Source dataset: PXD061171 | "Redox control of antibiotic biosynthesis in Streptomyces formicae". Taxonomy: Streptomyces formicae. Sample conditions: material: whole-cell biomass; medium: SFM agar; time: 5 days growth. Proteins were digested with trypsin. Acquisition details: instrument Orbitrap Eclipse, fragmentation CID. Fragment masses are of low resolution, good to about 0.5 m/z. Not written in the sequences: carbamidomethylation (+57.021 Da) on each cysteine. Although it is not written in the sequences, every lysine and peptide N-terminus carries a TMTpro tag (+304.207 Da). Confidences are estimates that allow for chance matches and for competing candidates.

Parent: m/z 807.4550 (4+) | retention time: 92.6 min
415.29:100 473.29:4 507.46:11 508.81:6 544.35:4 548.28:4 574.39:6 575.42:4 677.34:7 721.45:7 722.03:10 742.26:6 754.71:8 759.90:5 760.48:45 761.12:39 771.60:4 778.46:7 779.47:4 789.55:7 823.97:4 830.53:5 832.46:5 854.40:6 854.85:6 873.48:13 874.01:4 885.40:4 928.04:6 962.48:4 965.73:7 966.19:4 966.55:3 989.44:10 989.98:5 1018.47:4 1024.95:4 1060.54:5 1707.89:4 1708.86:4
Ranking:
1. EIVDALAAKPEPVYGVSTGFGALASR, probability 90%
Protein match: Histidine ammonia-lyase (hutH, A0A291QF73)
Taxon: Streptomyces formicae
Residues whose order the peaks leave open: E1-A5, L6-K9, P10-E11, P12-T18, G21-R26
Fragment annotation: 574.39: y6 | 721.45: y7 | 760.48: b9(2+) or y8-18 | 778.46: y8 | 779.47: y8+i | 832.46: b5 | 854.40: y17(2+) | 873.48: b11(2+) | 1707.89: y17 | 1708.86: y17+i